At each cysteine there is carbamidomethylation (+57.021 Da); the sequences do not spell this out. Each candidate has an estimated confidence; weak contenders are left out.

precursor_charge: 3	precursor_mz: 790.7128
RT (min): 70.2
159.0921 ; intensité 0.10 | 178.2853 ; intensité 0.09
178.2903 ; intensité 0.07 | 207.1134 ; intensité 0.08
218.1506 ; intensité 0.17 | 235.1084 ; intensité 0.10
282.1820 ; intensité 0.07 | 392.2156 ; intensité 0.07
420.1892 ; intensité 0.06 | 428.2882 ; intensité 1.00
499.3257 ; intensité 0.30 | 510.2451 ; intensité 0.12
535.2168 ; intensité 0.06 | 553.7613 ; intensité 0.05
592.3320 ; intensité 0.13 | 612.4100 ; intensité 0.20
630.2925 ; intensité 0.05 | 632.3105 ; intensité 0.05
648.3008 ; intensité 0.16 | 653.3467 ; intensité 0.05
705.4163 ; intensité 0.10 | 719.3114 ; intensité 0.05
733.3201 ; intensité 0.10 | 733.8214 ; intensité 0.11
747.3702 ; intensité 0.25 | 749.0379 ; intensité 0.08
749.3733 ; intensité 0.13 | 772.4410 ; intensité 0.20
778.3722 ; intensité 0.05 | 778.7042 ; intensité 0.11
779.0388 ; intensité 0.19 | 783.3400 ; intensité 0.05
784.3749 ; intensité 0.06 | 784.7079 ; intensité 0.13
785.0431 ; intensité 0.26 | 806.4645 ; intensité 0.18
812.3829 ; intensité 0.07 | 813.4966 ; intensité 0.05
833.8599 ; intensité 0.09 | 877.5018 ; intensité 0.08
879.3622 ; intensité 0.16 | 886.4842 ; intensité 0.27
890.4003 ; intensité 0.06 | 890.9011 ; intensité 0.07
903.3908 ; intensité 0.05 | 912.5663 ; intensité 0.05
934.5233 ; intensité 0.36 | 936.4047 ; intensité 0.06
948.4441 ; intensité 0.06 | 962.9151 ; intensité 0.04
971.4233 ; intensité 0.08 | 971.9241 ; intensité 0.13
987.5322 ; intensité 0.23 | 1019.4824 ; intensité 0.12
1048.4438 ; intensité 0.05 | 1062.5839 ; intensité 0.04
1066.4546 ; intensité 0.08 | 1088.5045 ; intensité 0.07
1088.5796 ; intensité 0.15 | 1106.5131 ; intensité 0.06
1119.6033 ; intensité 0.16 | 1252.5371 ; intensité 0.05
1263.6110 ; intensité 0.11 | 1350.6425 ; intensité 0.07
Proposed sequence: unidentified
Measured neutral mass: 2369.117 Da

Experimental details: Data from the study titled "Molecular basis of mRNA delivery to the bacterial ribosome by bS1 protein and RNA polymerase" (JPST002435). Sample source (organism): Escherichia coli. The sample: fraction: peptide SEC fraction 9. Cleaved with trypsin. The fragmentation method was HCD, and the measurements were made on Orbitrap Fusion Lumos.